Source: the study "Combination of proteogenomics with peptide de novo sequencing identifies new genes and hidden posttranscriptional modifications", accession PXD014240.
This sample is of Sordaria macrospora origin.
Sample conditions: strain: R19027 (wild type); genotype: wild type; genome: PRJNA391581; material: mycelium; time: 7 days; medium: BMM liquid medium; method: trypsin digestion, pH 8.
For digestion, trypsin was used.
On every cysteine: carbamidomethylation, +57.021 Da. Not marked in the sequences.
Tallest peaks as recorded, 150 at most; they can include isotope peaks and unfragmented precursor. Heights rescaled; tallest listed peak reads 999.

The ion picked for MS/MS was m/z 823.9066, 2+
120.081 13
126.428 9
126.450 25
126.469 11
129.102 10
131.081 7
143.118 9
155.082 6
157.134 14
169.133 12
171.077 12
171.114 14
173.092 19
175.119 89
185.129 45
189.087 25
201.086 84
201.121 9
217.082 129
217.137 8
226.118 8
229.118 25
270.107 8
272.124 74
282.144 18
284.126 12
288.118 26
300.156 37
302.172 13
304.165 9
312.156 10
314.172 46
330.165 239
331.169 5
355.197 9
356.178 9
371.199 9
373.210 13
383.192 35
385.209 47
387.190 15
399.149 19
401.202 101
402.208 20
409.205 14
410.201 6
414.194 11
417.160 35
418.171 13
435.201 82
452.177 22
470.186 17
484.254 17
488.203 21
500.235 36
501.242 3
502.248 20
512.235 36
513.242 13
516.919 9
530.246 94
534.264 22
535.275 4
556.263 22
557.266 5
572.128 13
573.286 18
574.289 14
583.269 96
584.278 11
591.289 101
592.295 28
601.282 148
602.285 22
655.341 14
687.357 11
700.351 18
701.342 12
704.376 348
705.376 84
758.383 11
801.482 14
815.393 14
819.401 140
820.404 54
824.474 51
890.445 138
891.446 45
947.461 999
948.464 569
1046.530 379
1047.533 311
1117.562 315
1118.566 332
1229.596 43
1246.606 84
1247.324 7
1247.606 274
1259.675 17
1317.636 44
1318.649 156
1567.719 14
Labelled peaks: 175.119 = y1 +R | 435.201 = y3 +ME | 534.264 = y4 +V | 591.289 = y5 +G | 704.376 = y6 +L | 819.401 = y7 +D | 890.445 = y8 +A | 947.461 = y9 +G | 1046.530 = y10 +V | 1117.562 = y11 +A | 1246.606 = y12 +E | 1317.636 = y13 +A | 217.082 = b2 +TD | 330.165 = b3 +L | 401.202 = b4 +A | 530.246 = b5 +E | 601.282 = b6 +A | 700.351 = b7 +V | 418.171 = y3-NH3 | 573.286 = y5-H2O | 312.156 = b3-H2O | 383.192 = b4-H2O | 512.235 = b5-H2O | 583.269 = b6-H2O | 189.087 = a2 | 302.172 = a3 | 373.210 = a4 | 502.248 = a5 | 815.393 = p-NH3++ | 143.118 = AV-CO internal | 157.134 = LA-CO internal | 171.114 = AV internal | 173.092 = AE-CO internal | 185.129 = LA internal | 201.086 = AE internal | 201.121 = DL-CO internal | 229.118 = DL internal | 272.124 = AEA internal | 300.156 = DLA internal | 314.172 = LAE internal | 385.209 = LAEA internal | 331.169 = b3 isotope | 402.208 = b4 isotope | 513.242 = b5-H2O isotope | 574.289 = y5-H2O isotope | 584.278 = b6-H2O isotope | 592.295 = y5 isotope | 602.285 = b6 isotope | 705.376 = y6 isotope | 820.404 = y7 isotope | 891.446 = y8 isotope | 948.464 = y9 isotope | 1047.533 = y10 isotope | 1118.566 = y11 isotope
Best candidate: TDLAEAVGADLGVMER
ID confidence: 0.99
Mods: none
Chemical formula: C68H115N19O26S
Calculated mass: 1645.7981 Da
Error: +0.3 ppm
Share of listed intensity explained: 84%
Cleavages seen: 13 of 15
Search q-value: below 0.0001
Source protein: CobW/HypB/UreG nucleotide-binding domain-containing protein (SMACR_06217, A0A8S8ZUL7)
Neutral mass: 1645.799 Da
Order not shown by the fragments: T1-D2, M14-E15